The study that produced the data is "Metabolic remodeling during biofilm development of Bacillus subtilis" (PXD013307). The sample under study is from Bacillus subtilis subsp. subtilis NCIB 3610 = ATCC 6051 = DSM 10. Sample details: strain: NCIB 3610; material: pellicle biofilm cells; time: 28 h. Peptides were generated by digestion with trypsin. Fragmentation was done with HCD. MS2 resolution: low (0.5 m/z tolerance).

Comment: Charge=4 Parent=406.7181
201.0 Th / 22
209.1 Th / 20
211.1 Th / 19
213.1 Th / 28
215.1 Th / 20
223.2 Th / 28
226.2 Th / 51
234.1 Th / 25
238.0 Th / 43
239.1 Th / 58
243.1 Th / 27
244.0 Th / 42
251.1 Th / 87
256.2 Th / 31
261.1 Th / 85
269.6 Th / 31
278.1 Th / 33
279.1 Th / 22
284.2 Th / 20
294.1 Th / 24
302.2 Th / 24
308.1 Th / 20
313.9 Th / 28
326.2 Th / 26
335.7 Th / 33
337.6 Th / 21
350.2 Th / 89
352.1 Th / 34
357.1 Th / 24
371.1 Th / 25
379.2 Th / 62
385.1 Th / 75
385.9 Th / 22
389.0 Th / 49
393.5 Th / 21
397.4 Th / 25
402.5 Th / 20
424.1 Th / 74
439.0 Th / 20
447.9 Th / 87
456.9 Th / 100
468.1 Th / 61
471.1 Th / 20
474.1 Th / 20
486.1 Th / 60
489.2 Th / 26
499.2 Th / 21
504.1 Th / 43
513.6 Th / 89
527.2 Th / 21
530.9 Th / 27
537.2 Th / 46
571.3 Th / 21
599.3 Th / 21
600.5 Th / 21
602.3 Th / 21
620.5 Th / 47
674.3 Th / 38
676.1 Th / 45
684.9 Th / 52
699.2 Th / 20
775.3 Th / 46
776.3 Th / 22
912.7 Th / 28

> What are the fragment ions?
ion	m/z
y2	261.1
y3	424.1
y4	537.2
y5	674.3
y5²⁺	337.6
y6	775.3
y7²⁺	456.9
y8²⁺	513.6
y10²⁺	620.5
y11²⁺	684.9
b3	256.2
b4	385.1
b5	486.1
b6	599.3
y2-H2O	243.1
b3-H2O	238.0
a6	571.3
a4 or b7²⁺	357.1
precursor-H2O⁴⁺	402.5
b4 isotope	385.9
y6 isotope	776.3

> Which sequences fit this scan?
PSAETLLHTHLYNK (confidence 99%)

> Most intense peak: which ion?
m/z 456.9 corresponds to y7²⁺, i.e. the last 7 residues (HTHLYNK), charge 2+.